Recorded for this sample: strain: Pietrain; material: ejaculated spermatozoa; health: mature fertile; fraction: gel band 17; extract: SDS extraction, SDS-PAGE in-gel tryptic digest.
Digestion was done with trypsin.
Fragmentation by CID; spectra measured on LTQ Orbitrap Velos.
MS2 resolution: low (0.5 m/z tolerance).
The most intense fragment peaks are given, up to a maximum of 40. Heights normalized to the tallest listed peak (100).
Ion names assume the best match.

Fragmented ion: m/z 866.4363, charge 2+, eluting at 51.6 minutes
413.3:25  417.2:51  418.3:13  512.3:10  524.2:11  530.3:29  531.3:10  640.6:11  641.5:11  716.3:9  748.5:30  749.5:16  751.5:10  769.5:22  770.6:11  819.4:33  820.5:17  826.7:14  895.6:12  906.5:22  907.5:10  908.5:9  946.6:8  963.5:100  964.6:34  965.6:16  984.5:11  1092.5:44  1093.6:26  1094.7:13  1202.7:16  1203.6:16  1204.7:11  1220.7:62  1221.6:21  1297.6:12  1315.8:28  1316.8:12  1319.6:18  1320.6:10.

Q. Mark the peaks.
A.
ion	m/z
y8	963.5
y10	1220.7
y3	417.2
y9	1092.5
y8 13C	964.6
y6	819.4
y5	748.5
y4	530.3
b12	1315.8
y9 13C	1093.6
b4	413.3
b7	769.5
y7	906.5
y10 13C	1221.6
y11	1319.6
y6 13C	820.5
y10-NH3	1203.6
b11	1202.7
y5 13C	749.5
y3 13C	418.3
b12-H2O	1297.6
b12 13C	1316.8
b10	984.5
y10-NH3 13C	1204.7
b7 13C	770.6
b7-H2O or y13-H2O(2+)	751.5
y7 13C	907.5
y4 13C	531.3
y11 13C	1320.6
b5	512.3

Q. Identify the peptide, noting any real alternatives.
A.
  VLAEVQEGSAW(+31.99)INQR [90%]

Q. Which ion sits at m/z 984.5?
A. mz=984.5; ion=b10; description=the first 10 residues (VLAEVQEGSA), charge 1+

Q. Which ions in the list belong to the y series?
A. y3, y4, y5, y6, y7, y8, y9, y10 and y11.

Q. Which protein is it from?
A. Cystatin LXN-type domain-containing protein (A0A8D1V2U2), residues 83 to 97 (other genes whose proteins hold it: 5).

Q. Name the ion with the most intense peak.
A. m/z 963.5 is y8: the last 8 residues (GSAWINQR), charge 1+.